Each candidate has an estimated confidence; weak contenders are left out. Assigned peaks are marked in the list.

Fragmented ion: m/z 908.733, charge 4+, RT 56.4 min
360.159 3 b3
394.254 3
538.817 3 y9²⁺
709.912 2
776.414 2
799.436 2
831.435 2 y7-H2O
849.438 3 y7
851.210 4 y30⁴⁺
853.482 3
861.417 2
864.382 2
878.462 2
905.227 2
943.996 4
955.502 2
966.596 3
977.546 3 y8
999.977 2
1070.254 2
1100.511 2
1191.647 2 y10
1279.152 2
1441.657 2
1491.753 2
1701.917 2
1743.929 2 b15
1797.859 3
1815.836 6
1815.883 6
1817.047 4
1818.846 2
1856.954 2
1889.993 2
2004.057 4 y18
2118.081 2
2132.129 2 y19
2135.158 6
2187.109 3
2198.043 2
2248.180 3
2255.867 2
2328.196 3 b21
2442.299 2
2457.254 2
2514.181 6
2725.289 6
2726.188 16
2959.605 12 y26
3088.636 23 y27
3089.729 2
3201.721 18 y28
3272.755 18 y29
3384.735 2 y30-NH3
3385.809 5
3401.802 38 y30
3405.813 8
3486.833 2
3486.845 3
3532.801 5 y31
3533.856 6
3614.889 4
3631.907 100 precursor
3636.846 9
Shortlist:
1. VMEALESIRPFLNKDGGDIELIDVKDNQVFVK (good)
Chemical formula: C162H263N41O51S
Share of listed intensity explained: 61%
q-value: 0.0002
From protein: NifU family protein (D1631_07335, A0A3M7TFJ0)
Position in protein: 14-45
Protein's organism: Chryseobacterium nematophagum
Order not shown by the fragments: S7-N13, G16-L21, D26-K32

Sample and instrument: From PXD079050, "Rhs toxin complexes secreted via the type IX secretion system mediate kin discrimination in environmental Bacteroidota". The sample analysed here came from Chryseobacterium nematophagum. Recorded for this sample: material: culture supernatant (secreted proteins); time: overnight culture; extract: TCA precipitation. Cleavage enzyme: trypsin. Spectrometer: timsTOF HT.